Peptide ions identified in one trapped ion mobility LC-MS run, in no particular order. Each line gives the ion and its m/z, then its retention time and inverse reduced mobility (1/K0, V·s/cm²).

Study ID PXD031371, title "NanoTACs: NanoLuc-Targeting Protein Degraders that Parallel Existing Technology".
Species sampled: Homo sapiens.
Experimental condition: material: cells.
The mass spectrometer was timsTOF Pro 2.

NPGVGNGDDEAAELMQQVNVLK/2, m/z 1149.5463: 98.5 min, 1/K0 1.207
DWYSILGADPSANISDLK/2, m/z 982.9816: 106.7 min, 1/K0 1.157
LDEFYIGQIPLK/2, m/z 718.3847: 96.8 min, 1/K0 0.998
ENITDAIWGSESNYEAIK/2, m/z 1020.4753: 95.8 min, 1/K0 1.127
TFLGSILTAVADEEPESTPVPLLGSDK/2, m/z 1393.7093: 115.9 min, 1/K0 1.361
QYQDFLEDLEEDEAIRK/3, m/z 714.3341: 95.2 min, 1/K0 0.907
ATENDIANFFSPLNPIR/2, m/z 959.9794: 106.5 min, 1/K0 1.083
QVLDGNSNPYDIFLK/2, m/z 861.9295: 96.2 min, 1/K0 1.102
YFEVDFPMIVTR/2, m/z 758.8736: 104.5 min, 1/K0 1.002
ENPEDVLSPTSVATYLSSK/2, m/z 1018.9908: 99.9 min, 1/K0 1.159
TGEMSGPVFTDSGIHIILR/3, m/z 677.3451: 94.2 min, 1/K0 0.868
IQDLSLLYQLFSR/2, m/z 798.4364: 111.9 min, 1/K0 1.023
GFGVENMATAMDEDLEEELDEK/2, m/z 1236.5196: 109.4 min, 1/K0 1.226
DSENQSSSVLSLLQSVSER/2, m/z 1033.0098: 105.4 min, 1/K0 1.141
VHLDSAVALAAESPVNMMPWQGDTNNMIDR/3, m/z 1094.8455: 104.1 min, 1/K0 1.064
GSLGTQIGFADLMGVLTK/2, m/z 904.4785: 110.6 min, 1/K0 1.083
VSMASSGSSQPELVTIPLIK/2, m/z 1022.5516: 96.2 min, 1/K0 1.179
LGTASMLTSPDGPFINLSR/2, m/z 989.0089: 98.2 min, 1/K0 1.143
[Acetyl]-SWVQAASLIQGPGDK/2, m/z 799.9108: 103.3 min, 1/K0 1.040
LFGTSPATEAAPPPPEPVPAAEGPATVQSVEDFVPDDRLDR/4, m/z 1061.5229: 100.4 min, 1/K0 1.228
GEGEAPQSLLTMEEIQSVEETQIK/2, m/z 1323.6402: 100.9 min, 1/K0 1.292
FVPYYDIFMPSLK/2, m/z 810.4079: 108.7 min, 1/K0 1.047
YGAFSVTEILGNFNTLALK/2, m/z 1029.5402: 113.8 min, 1/K0 1.182
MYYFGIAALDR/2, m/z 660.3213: 95.7 min, 1/K0 0.930
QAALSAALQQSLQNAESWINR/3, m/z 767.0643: 110.8 min, 1/K0 0.977
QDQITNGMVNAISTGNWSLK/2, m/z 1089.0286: 97.7 min, 1/K0 1.197
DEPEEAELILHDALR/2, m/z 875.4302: 95.3 min, 1/K0 1.105
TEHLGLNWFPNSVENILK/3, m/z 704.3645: 104.3 min, 1/K0 0.871
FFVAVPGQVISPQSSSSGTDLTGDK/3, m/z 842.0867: 94.4 min, 1/K0 0.968
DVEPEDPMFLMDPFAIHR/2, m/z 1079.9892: 109.6 min, 1/K0 1.164
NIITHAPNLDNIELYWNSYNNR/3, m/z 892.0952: 99.4 min, 1/K0 0.946
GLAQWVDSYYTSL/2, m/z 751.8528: 111.1 min, 1/K0 0.983
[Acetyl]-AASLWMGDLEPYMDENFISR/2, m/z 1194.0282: 117.9 min, 1/K0 1.261
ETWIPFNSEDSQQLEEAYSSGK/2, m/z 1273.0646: 97.1 min, 1/K0 1.260
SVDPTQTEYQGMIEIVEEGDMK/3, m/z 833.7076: 102.9 min, 1/K0 0.992
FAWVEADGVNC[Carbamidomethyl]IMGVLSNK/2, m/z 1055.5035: 109.1 min, 1/K0 1.183
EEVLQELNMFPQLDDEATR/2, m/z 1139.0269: 105.7 min, 1/K0 1.223
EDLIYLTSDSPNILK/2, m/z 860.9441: 95.8 min, 1/K0 1.085
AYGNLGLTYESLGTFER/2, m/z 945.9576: 95.3 min, 1/K0 1.091
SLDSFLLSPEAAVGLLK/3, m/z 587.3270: 112.0 min, 1/K0 0.892
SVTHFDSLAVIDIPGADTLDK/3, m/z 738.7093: 98.1 min, 1/K0 0.886
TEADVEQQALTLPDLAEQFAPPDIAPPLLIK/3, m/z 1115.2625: 116.4 min, 1/K0 1.063
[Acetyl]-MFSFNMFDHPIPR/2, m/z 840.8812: 109.1 min, 1/K0 1.081
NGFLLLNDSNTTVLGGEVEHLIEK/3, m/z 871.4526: 108.2 min, 1/K0 1.087
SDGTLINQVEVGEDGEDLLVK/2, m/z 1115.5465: 96.0 min, 1/K0 1.208
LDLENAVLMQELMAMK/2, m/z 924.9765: 110.4 min, 1/K0 1.098
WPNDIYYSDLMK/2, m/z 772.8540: 93.8 min, 1/K0 1.021
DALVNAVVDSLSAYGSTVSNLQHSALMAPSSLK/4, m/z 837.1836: 116.6 min, 1/K0 1.027